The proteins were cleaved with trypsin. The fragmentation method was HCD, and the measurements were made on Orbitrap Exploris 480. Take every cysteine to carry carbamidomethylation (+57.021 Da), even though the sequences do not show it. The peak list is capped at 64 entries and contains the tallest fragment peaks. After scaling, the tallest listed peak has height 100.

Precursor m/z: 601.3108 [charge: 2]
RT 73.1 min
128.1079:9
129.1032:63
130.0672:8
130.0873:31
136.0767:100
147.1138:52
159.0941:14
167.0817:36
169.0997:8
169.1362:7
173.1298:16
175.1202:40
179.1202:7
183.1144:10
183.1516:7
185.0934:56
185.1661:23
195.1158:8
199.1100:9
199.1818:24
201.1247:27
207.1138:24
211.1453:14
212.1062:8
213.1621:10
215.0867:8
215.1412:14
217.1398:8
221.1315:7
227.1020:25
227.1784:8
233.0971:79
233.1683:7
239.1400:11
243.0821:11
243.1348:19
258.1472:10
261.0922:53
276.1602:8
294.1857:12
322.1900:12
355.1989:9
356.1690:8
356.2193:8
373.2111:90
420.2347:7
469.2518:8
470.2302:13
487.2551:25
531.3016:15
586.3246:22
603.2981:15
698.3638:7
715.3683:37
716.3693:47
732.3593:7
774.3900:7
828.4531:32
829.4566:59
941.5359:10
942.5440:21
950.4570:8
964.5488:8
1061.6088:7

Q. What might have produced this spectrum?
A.
1. EMIIEVNPEK, probable

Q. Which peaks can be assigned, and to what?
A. [(129.1032, "y1-H2O"), (130.0873, "y1-NH3"), (147.1138, "y1"), (233.0971, "a2"), (243.0821, "b2-H2O"), (258.1472, "y2-H2O"), (261.0922, "b2"), (276.1602, "y2"), (355.1989, "y3-H2O"), (356.1690, "b3-H2O"), (356.2193, "internal-IIE"), (373.2111, "y3"), (469.2518, "b4-H2O"), (470.2302, "y4-NH3"), (586.3246, "y5"), (715.3683, "b6"), (828.4531, "y7"), (941.5359, "y8")]

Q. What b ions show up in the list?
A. b2 and b6.